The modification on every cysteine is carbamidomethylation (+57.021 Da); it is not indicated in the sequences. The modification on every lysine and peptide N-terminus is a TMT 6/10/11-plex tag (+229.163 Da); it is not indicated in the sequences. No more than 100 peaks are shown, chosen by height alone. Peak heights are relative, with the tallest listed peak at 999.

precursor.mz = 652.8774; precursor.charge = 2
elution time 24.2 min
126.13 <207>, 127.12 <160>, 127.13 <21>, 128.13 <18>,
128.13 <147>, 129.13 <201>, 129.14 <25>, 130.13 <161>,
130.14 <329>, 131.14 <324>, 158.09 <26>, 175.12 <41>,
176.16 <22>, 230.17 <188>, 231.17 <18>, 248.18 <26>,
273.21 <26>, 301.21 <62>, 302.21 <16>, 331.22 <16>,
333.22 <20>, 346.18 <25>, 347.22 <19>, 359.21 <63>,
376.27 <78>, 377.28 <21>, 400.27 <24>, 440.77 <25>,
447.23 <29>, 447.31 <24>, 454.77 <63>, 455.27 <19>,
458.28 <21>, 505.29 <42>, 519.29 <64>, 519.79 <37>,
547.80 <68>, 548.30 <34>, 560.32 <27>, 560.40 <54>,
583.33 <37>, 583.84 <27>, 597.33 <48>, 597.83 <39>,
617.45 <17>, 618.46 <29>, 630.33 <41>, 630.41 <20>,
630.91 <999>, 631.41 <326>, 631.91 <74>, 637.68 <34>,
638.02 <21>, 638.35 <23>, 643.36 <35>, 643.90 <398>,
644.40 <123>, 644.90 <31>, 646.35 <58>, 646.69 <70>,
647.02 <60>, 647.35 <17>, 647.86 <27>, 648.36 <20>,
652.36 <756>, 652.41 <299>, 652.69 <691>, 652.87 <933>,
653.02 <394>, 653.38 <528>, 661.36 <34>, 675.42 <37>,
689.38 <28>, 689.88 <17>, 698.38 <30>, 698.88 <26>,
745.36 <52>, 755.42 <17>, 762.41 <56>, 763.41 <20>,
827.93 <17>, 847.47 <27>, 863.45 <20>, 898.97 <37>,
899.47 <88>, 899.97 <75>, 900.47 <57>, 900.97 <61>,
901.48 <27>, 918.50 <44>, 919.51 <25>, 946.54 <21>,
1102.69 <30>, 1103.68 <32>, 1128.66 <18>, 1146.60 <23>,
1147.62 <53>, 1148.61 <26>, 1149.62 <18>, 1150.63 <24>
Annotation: 126.13 tag reporter | 127.12 tag reporter | 127.13 tag reporter | 128.13 tag reporter | 128.13 tag reporter | 129.13 tag reporter | 129.14 tag reporter | 130.13 tag reporter | 130.14 tag reporter | 131.14 tag reporter | 230.17 intact tag | 231.17 intact tag 13C | 331.22 a1 | 359.21 b1 | 376.27 y1 | 377.28 y1 13C | 447.31 y2 | 458.28 b2 | 560.40 y3 | 630.33 b4 | 652.87 parent++ | 653.38 parent++ 13C | 675.42 y4 | 745.36 b5 | 847.47 y6 | 946.54 y7
Match: EVGDDLAK [0.90]
PTMs: only the fixed ones
Monoisotopic mass: 1303.7389 Da
Precursor mass error: +1.0 ppm
Matched intensity: 37%
Cleavages seen: 6 of 7
Residues the ladder does not order: G3-D4

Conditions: Taxonomy: Oceanidesulfovibrio marinus. Recorded for this sample: run type: fraction series; strain: CS1; material: cells. Proteins were proteolysed with trypsin. The peptide ions were fragmented by HCD; the mass spectrometer was Q Exactive Plus.